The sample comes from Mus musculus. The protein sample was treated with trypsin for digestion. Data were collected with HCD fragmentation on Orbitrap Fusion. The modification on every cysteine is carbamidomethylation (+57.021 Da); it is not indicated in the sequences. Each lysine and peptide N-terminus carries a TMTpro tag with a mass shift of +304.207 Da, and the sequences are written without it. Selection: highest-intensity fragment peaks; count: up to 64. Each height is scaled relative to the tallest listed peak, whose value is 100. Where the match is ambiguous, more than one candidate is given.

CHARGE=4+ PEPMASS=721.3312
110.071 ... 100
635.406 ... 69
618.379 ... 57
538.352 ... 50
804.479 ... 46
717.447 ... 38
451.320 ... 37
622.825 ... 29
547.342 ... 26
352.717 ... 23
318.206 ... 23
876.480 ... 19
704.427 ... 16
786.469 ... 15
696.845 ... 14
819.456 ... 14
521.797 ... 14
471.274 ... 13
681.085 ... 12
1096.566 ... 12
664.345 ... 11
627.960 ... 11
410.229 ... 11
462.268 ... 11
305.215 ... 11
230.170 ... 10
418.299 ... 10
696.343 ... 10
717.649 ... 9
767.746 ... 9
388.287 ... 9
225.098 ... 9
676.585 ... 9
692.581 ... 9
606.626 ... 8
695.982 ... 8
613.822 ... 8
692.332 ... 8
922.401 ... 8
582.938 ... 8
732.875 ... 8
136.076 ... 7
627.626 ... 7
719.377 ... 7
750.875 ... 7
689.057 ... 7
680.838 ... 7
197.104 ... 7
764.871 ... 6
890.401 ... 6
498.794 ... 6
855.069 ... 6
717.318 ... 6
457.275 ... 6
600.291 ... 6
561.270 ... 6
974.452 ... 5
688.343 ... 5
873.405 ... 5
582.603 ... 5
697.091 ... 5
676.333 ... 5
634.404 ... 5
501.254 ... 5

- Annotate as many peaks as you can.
  451.320 -> y1+ +K; 538.352 -> y2+ +S; 635.406 -> y3+ +P; 318.206 -> y3++; 974.452 -> y6+ +GDS(+79.97); 418.299 -> b1+ +L; 547.342 -> b2+ +E; 618.379 -> b3+ +A; 717.447 -> b4+ +V; 804.479 -> b5+ +S; 471.274 -> b6++ +H; 521.797 -> b7++ +T; 622.825 -> b9++ +SD; 696.343 -> b10++ +M(+15.99); 764.871 -> b11++ +H; 873.405 -> b13++ +CG; 582.603 -> b13+++; 704.427 -> y4-H3PO4+; 352.717 -> y4-H3PO4++; 819.456 -> y5-H3PO4+; 410.229 -> y5-H3PO4++; 876.480 -> y6-H3PO4+; 1096.566 -> y8-H3PO4+; 922.401 -> y14-H3PO4++; 786.469 -> b5-H2O+; 462.268 -> b6-H2O++; 613.822 -> b9-H2O++; 197.104 -> int SH-CO; 225.098 -> int SH; 110.071 -> H immonium; 136.076 -> Y immonium; 305.215 -> cleaved tag; 582.938 -> b13+++ 13C; 696.845 -> b10++ 13C

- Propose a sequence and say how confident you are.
  LEAVSHTSDM(+15.99)HCGYGDS(+79.97)PSK, 99%